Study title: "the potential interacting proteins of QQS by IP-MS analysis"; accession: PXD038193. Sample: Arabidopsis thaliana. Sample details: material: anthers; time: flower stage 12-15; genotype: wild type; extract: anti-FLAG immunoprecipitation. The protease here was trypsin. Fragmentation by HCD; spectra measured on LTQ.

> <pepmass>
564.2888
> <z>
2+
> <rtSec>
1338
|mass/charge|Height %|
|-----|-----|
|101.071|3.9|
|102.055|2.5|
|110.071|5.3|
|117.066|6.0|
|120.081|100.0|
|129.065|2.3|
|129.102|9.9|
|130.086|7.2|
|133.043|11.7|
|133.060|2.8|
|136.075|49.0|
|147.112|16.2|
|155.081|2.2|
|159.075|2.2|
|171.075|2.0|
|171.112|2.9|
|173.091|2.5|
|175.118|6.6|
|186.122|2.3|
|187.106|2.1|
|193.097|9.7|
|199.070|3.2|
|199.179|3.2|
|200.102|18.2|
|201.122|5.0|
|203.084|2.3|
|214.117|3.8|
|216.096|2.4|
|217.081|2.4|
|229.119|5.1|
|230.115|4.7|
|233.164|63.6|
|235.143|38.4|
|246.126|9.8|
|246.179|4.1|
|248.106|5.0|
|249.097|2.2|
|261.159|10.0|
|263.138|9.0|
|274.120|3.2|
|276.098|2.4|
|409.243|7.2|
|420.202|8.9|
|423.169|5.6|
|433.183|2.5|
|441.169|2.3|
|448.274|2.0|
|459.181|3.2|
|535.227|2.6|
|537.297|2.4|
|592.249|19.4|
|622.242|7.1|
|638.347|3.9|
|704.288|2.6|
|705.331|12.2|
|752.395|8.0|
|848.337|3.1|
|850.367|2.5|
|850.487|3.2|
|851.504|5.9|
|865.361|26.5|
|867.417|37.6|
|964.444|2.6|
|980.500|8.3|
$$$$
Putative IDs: {"FLDNTQYVK": 0.99}
Modifications: none
Formula: C52H78N12O16
Theoretical neutral mass: 1126.5659 Da
Backbone bonds with an ion: 8 of 8
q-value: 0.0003
Protein: 26S proteasome non-ATPase regulatory subunit 2 homolog A (RPN1A, Q9SIV2)
Position in protein: 266-274
Protein's organism: Arabidopsis thaliana
Peptide ends: one end was not made by the enzyme
Ions assigned:
101.07 imm Q
120.08 imm F
129.10 y1-H2O
130.09 y1-NH3
136.08 imm Y
147.11 y1
201.12 internal-LD-CO
216.10 internal-NT
229.12 internal-LD
230.12 internal-TQ
233.16 a2
235.14 internal-YV-CO
246.18 y2
261.16 b2
263.14 internal-YV
409.24 y3
459.18 internal-DNTQ
537.30 y4
638.35 y5
752.40 y6
865.36 b7-NH3
867.42 y7
964.44 b8-NH3
980.50 y8